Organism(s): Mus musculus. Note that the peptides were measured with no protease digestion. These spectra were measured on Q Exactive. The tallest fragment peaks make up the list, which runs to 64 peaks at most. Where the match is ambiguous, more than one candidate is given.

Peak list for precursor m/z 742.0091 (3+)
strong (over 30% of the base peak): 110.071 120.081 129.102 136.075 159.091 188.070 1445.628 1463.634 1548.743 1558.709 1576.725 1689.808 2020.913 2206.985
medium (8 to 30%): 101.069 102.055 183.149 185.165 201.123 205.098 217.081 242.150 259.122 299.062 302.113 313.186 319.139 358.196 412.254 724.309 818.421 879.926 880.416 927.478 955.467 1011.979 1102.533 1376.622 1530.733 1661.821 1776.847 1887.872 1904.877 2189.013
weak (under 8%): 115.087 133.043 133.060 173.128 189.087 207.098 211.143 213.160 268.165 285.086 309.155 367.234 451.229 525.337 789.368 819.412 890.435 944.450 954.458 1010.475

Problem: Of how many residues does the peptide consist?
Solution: Peptide length = 19 residues.

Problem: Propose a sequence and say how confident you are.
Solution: {"LQDRTGFHFC(+57.02)GGSLISENW": 0.90}

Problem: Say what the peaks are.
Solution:
ion	m/z
immonium E	102.055
immonium H	110.071
immonium F	120.081
immonium C(cam)	133.043
immonium W	159.091
internal-SL-CO	173.128
internal-SE-CO	189.087
internal-SL	201.123
y1	205.098
internal-SE	217.081
b2	242.150
y2-NH3	302.113
y2	319.139
b7	818.421
b16-H2O(2+)	879.926
b16-NH3(2+)	880.416
a8	927.478
y9-H2O	944.450
b8	955.467
b18(2+)	1010.475
b9	1102.533
b12	1376.622
b13-H2O	1445.628
b13	1463.634
a14	1548.743
b14-H2O	1558.709
b14	1576.725
a15	1661.821
b15	1689.808
b16	1776.847
b17-H2O	1887.872

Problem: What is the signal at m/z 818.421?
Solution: The signal at m/z 818.421 corresponds to b7, namely the first 7 residues (LQDRTGF), charge 1+.

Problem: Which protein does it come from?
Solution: Chymotrypsinogen B (Ctrb1, Q9CR35), residues 51 to 69.

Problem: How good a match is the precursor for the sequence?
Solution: The expected m/z is 742.0129, making the error -5.1 ppm.

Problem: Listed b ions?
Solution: b2, b7, b8, b9, b12, b13, b14, b15, b16 and b18.